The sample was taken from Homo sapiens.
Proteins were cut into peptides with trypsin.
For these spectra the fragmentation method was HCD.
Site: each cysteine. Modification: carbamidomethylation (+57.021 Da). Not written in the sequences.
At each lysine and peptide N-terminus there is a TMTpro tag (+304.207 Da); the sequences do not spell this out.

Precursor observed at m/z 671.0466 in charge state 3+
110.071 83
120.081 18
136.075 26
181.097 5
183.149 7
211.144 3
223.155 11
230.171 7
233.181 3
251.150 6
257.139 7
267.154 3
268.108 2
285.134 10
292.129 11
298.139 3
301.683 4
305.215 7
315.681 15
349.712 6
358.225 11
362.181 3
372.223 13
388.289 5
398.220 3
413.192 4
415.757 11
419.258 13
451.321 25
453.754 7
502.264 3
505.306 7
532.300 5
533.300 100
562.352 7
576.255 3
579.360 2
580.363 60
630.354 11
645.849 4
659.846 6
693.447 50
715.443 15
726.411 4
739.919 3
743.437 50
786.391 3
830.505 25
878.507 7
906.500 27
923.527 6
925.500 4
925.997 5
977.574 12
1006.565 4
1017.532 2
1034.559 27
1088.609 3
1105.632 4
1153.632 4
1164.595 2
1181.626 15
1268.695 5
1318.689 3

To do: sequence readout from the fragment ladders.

The precursor's neutral mass is 2010.118 Da, given m/z 671.0466 and charge 3+.

y series, read from the C-terminus, beginning at water plus a proton (19.018):
y1 451.321: +432.303 = K(+304.21)
y2 580.363: +129.042 = E
y3 693.447: +113.084 = L/I
y4 830.505: +137.058 = H
y5 977.574: +147.069 = F
y6 1105.632: +128.058 = Q
y7 1268.695: +163.063 = Y
Last y ion to MH+: 742.43 = an unassigned stretch

b-ion ladder, read starting at the N-terminus, from a single proton (1.007):
b1 419.258: +418.251 = N with the terminal +304.21
b2 533.300: +114.042 = N
b3 630.354: +97.054 = P
b4 743.437: +113.083 = L/I
b5 906.500: +163.063 = Y
b6 1034.559: +128.059 = Q
b7 1181.626: +147.067 = F
b8 1318.689: +137.063 = H
Going from the last b ion to the whole peptide (MH+ minus water): 674.43 = an unassigned stretch

This spectrum was matched to NNPIYQFHIEK, which has a computed mass of 2010.118 Da. Telling L from I takes more than these masses.

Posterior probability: 99%
Fragment ions: 110.071 [imm. H], 120.081 [imm. F], 136.075 [imm. Y], 183.149 [int PI-CO], 211.144 [int PI], 223.155 [int HI-CO], 251.150 [int HI], 257.139 [int FH-CO], 285.134 [int FH], 292.129 [int YQ], 305.215 [tag ion], 398.220 [int FHI], 413.192 [int QFH], 415.757 [y4++], 419.258 [b1], 451.321 [y1], 502.264 [int PIYQ], 505.306 [a2], 533.300 [b2], 562.352 [y2-H2O], 576.255 [int YQFH], 580.363 [y2], 630.354 [b3], 659.846 [b8++], 693.447 [y3], 715.443 [a4], 726.411 [b4-NH3], 739.919 [y9++], 743.437 [b4], 786.391 [int PIYQFH], 830.505 [y4], 878.507 [a5], 906.500 [b5], 977.574 [y5], 1006.565 [a6], 1017.532 [b6-NH3], 1034.559 [b6], 1088.609 [y6-NH3], 1105.632 [y6], 1153.632 [a7], 1164.595 [b7-NH3], 1181.626 [b7], 1268.695 [y7], 1318.689 [b8]